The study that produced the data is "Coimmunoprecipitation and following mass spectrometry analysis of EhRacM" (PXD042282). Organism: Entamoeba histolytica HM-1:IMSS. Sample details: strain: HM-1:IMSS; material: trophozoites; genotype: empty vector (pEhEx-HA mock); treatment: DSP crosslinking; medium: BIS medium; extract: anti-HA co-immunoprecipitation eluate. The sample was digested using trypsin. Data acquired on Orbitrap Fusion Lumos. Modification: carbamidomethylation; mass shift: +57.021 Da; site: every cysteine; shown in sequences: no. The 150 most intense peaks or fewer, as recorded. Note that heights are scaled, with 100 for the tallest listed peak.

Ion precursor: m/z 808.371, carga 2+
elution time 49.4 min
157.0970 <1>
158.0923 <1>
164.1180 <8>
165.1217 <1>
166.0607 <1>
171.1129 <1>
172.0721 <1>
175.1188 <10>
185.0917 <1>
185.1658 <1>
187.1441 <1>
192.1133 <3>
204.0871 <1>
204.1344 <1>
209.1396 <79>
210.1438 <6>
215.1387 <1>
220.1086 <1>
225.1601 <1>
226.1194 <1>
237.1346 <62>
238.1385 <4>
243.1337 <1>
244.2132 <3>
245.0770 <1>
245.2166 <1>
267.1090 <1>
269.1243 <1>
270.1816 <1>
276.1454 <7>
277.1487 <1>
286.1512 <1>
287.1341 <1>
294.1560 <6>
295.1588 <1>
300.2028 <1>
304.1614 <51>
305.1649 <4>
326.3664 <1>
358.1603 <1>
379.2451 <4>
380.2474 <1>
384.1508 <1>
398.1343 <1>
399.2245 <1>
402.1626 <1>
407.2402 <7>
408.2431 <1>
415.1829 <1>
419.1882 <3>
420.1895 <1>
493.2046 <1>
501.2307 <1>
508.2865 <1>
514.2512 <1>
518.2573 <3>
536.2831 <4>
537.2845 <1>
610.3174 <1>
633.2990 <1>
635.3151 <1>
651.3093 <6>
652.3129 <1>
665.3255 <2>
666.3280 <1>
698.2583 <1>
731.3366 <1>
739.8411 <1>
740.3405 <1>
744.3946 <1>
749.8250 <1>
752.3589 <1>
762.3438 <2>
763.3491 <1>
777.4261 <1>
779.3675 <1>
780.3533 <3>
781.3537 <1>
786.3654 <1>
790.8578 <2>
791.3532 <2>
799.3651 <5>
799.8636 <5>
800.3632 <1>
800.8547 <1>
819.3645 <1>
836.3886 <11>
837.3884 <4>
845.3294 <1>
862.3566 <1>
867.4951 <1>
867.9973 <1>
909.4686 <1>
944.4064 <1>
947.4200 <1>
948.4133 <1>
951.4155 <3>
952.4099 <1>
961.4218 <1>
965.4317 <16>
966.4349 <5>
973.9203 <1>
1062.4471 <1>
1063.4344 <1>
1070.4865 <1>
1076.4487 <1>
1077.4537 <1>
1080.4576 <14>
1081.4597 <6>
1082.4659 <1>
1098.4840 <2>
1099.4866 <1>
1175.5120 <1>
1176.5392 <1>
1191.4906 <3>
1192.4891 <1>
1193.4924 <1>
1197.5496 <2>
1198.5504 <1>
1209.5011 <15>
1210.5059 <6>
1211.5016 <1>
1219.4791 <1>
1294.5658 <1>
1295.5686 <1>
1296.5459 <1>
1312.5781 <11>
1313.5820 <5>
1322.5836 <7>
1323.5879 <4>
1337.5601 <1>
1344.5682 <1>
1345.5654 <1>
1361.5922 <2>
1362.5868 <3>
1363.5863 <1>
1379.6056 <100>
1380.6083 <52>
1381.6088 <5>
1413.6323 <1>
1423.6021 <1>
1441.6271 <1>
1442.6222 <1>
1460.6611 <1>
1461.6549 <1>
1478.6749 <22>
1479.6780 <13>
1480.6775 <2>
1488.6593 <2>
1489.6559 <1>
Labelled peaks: 1379.6056 -> y12 | 209.1396 -> a2 | 237.1346 -> b2 | 1380.6083 -> y12 13C | 304.1614 -> y2 | 1478.6749 -> y13 | 965.4317 -> y8 | 1209.5011 -> y10 | 1080.4576 -> y9 | 1479.6780 -> y13 13C | 1312.5781 -> b12 | 836.3886 -> y7 | 175.1188 -> y1 | 1322.5836 -> y11 | 407.2402 -> b4 | 276.1454 -> b3-H2O | 1210.5059 -> y10 13C | 294.1560 -> b3 | 1081.4597 -> y9 13C | 651.3093 -> b6 | 210.1438 -> a2 13C | 966.4349 -> y8 13C | 1381.6088 -> y12 13C2 | 1313.5820 -> b12 13C | 799.8636 -> precursor-H2O++ 13C | 799.3651 -> precursor-H2O++ | 837.3884 -> y7 13C | 536.2831 -> b5 | 379.2451 -> a4 | 305.1649 -> y2 13C | 238.1385 -> b2 13C | 1323.5879 -> y11 13C | 419.1882 -> y3 | 780.3533 -> b7 | 1362.5868 -> y12-NH3 | 951.4155 -> b9 | 518.2573 -> y4 | 1191.4906 -> y10-H2O | 1361.5922 -> y12-H2O | 1098.4840 -> b10 | 665.3255 -> y5 | 1197.5496 -> b11 | 1480.6775 -> y13 13C2 | 762.3438 -> b7-H2O | 779.3675 -> y6 | 287.1341 -> y2-NH3 | 508.2865 -> a5 | 1198.5504 -> b11 13C | 947.4200 -> y8-H2O | 1192.4891 -> y10-H2O 13C | 171.1129 -> int(GL) | 739.8411 -> y13++ | 652.3129 -> b6 13C | 402.1626 -> y3-NH3 | 633.2990 -> b6-H2O | 158.0923 -> y1-NH3 | 781.3537 -> b7 13C | 1460.6611 -> y13-H2O | 800.3632 -> precursor-H2O++ 13C2 | 1063.4344 -> y9-NH3 | 1099.4866 -> b10 13C | 1070.4865 -> a10 | 1441.6271 -> b13 | 1461.6549 -> y13-H2O 13C | 1363.5863 -> y12-NH3 13C | 245.0770 -> int(ED) | 1062.4471 -> y9-H2O | 286.1512 -> y2-H2O | 408.2431 -> b4 13C | 763.3491 -> b7-H2O 13C | 172.0721 -> int(GN) | 1294.5658 -> b12-H2O | 243.1337 -> int(LE) | 420.1895 -> y3 13C | 819.3645 -> b8-H2O | 752.3589 -> a7 | 277.1487 -> b3-H2O 13C | 270.1816 -> int(VGL) | 537.2845 -> b5 13C | 380.2474 -> a4 13C | 1082.4659 -> y9 13C2 | 1442.6222 -> b13 13C | 1193.4924 -> y10-H2O 13C2 | 501.2307 -> y4-NH3 | 1413.6323 -> a13 | 415.1829 -> int(GLED) | 295.1588 -> b3 13C | 215.1387 -> int(LE-CO) | 666.3280 -> y5 13C | 358.1603 -> int(LED) | 399.2245 -> int(VGLE) | 740.3405 -> y13++ 13C | 157.0970 -> int(VG) | 1211.5016 -> y10 13C2 | 1423.6021 -> b13-H2O
Candidate peptides:
#1 HVGLEDEGNFVDER | very strong, 99%
Calculated mass: 1614.7274 Da
Matched intensity: 93%
Bond coverage: 13 of 13
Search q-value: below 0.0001
Measured neutral mass: 1614.727 Da
Residues the ladder does not order: none